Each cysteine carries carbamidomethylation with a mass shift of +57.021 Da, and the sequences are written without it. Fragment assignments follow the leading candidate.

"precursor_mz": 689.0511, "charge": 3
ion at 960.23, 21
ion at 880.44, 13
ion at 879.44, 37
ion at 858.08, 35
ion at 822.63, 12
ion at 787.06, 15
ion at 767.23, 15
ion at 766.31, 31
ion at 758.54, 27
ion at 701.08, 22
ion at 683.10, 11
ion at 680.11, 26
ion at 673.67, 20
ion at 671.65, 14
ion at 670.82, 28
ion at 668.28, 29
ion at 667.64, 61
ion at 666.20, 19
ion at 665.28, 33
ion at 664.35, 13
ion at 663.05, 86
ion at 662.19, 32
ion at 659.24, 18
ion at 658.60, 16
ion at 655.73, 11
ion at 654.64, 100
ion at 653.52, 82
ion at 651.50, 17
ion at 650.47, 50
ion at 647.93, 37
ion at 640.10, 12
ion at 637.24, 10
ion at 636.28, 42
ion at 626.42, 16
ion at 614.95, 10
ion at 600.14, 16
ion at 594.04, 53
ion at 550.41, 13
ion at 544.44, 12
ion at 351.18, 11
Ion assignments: 594.04 = b11++, 650.47 = b12++, 879.44 = y9, 858.08 = b17++, 665.28 = y7, 766.31 = y8, 758.54 = b14++, 701.08 = b13++, 960.23 = b19++ or y19-H2O++, 666.20 = y7 isotope, 767.23 = y8 isotope, 787.06 = b15++, 550.41 = y6, 880.44 = y9 isotope, 544.44 = b10++, 822.63 = b16++, 351.18 = y3, 683.10 = prec-H2O+++
Best candidate: KLLKAYGAELVLTDGAAGM(ox)K
Conf.: fairly confident
Chemical formula: C92H157N23O28S | Calculated monoisotopic mass: 2064.1289 Da | Precursor error: +1.2 ppm | Share of listed intensity explained: 38% | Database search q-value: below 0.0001

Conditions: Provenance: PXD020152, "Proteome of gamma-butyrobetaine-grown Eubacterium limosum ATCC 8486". The specimen is from Eubacterium limosum. Conditions of this sample: strain: ATCC 8486; genome: CP019962.1; material: cells; treatment: gamma-butyrobetaine as growth substrate; dose: 50 mM; medium: defined anaerobic low salt medium. Proteolysis was carried out with trypsin. Spectrometer: Orbitrap Fusion. Fragments were measured at unit resolution, so match them within 0.5 m/z.